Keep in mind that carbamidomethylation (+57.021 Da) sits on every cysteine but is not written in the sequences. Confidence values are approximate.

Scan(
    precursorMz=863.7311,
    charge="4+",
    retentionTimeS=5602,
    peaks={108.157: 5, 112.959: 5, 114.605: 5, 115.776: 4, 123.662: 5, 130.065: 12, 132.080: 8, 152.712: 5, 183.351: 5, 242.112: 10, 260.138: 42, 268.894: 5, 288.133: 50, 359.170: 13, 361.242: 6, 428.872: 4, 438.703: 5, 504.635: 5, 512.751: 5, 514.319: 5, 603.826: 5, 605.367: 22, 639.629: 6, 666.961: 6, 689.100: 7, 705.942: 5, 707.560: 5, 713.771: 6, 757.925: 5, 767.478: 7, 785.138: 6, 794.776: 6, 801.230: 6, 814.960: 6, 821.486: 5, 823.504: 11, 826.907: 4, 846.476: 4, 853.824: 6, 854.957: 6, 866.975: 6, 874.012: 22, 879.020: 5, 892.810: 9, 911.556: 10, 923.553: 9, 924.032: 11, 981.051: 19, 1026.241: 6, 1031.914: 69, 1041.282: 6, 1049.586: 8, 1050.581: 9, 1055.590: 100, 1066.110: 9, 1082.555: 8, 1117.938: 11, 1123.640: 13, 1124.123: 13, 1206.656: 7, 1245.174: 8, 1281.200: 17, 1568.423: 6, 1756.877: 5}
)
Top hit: TWAPERPLVGVN(deam)GLDVTSLRPFDLVIPFTIK (prob. 90%)
Mods: deamidation on N12
Formula: C162H255N39O44
Theoretical neutral mass: 3450.8915 Da
Intensity explained: 56%
Protein's organism: Homo sapiens
Interpreted peaks: a2 at 260.138, b2 at 288.133, b3 at 359.170, y3 at 361.242, y9-H2O^2 at 514.319, b11^2 at 603.826, y5 at 605.367, y14-NH3^2 at 814.960, y15^2 at 874.012, y16^2 at 923.553, y17^2 at 981.051, y28^3 at 1031.914, b9 at 1050.581, y29^3 at 1055.590, y19^2 at 1066.110, y20^2 at 1123.640, b11 at 1206.656

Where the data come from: Sampled organism(s): Homo sapiens. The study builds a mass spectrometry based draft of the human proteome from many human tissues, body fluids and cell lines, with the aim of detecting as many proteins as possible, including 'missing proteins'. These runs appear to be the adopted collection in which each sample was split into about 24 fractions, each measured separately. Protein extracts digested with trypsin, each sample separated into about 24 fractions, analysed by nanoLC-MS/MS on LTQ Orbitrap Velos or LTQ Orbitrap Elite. MS2 fragmentation method: HCD.